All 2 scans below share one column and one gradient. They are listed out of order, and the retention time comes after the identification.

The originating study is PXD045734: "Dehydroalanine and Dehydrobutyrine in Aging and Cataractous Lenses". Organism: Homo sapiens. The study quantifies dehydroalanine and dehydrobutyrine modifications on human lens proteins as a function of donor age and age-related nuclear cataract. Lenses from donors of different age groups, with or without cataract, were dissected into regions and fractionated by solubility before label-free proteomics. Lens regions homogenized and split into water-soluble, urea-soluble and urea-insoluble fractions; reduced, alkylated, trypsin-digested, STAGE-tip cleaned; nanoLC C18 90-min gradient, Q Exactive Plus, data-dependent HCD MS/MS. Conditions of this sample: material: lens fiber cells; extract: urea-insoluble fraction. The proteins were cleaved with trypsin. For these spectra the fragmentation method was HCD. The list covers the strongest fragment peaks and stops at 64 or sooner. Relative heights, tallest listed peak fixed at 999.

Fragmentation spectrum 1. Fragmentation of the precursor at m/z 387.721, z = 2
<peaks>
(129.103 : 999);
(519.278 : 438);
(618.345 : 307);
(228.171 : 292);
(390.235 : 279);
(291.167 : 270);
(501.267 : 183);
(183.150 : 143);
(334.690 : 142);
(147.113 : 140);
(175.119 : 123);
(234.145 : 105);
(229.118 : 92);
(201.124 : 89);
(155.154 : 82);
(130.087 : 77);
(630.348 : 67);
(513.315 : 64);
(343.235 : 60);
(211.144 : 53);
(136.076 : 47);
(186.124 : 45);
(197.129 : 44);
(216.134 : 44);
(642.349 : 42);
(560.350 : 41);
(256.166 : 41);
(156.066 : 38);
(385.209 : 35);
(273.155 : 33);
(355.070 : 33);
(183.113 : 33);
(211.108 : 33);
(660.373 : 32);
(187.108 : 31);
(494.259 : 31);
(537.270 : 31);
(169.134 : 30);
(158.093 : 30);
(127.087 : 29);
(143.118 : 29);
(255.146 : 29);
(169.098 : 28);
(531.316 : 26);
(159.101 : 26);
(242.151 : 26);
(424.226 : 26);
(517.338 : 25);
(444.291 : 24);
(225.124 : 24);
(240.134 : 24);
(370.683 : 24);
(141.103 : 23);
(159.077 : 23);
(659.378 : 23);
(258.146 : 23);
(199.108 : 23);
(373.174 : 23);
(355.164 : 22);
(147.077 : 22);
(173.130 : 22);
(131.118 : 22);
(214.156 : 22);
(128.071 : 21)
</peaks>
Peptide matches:
1. [+57.0215]-VVEVGSK	85%
Interpreted peaks: y1 at 147.113, y2 at 234.145, y3 at 291.167, y4 at 390.235, y5 at 519.278, y6 at 618.345, b2 at 256.166, b3 at 385.209, y1-17 at 130.087, y2-18 at 216.134, y3-18 at 273.155, y4-17^2+ at 187.108, y5-18 at 501.267, a1 at 129.103, a2 at 228.171, int. VE-28 at 201.124, int. VE-18 at 211.108, int. VE at 229.118, int. EVGS at 373.174
RT (min): 15.7

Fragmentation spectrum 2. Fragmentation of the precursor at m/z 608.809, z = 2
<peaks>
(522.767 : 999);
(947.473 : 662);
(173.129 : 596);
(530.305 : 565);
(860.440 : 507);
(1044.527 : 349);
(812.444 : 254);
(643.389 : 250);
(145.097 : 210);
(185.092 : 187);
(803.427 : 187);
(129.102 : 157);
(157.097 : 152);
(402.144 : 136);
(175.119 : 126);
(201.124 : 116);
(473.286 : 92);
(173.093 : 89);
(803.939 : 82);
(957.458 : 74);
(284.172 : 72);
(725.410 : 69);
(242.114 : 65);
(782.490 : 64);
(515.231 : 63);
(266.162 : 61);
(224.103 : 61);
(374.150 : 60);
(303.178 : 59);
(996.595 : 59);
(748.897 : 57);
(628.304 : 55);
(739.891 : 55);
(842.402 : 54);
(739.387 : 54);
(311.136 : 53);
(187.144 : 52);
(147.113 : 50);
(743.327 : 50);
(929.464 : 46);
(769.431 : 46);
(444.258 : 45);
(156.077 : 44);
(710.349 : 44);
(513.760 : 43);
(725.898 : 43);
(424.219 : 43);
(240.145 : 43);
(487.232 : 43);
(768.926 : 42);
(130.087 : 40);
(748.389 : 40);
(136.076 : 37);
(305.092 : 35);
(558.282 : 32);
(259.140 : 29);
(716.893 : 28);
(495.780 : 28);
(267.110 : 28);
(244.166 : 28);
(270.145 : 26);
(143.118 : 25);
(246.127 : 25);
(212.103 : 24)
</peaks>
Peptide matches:
1. TAPSGC[+57.0215]IGGLGAR	99%
Interpreted peaks: y1 at 175.119, y3 at 303.178, y5 at 473.286, y6 at 530.305, y7 at 643.389, y8 at 803.427, y9 at 860.440, y10 at 947.473, y11 at 1044.527, y11^2+ at 522.767, y12^2+ at 558.282, b2 at 173.093, b3 at 270.145, y10-18 at 929.464, y11-18^2+ at 513.760, a2 at 145.097, int. PS-28 at 157.097, int. PS at 185.092, int. PSG-18 at 224.103, int. PSG at 242.114, int. SGC[+57.0215] at 305.092, int. PSGC[+57.0215] at 402.144, int. PSGC[+57.0215]I at 515.231
RT (min): 25.2